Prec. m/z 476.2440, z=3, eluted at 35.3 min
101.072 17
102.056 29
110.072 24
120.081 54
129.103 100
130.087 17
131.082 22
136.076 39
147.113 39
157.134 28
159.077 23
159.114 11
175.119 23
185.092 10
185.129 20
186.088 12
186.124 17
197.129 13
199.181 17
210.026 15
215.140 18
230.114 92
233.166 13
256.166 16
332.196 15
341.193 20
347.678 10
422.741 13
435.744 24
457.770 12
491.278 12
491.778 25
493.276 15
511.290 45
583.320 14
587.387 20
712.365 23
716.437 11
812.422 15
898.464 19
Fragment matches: {"y1": 147.11, "y3": 341.19, "y5": 583.32, "y6": 712.37, "y8": 898.46, "b2": 159.08, "y1-H2O": 129.10, "y1-NH3": 130.09, "y2-H2O": 186.12, "y6-H2O^2": 347.68, "a2": 131.08, "Q immonium": 101.07, "E immonium": 102.06, "H immonium": 110.07}
Candidate sequences:
* TGQEISVEIEHGK (firm)
Elemental formula: C60H99N17O23
Error: +0.1 ppm
Explained intensity: 39%
Bonds covered: 6 of 12
Protein: Pyruvate carboxylase (PYC, D8LCR8)
Residues: 1017-1029
Species: Ectocarpus siliculosus
Residues whose order the peaks leave open: T1-G2, Q3-I5, S6-V7, I9-E10, H11-G12

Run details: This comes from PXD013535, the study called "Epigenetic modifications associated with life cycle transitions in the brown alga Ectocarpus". Sample organism: Ectocarpus siliculosus. Experimental condition: strain: Ec32; material: histones from isolated nuclei; extract: acid-extracted histones, SDS-PAGE gel band, protease digest. Protease for the digest: trypsin. The peptide ions were fragmented by HCD; the mass spectrometer was Q Exactive HF-X.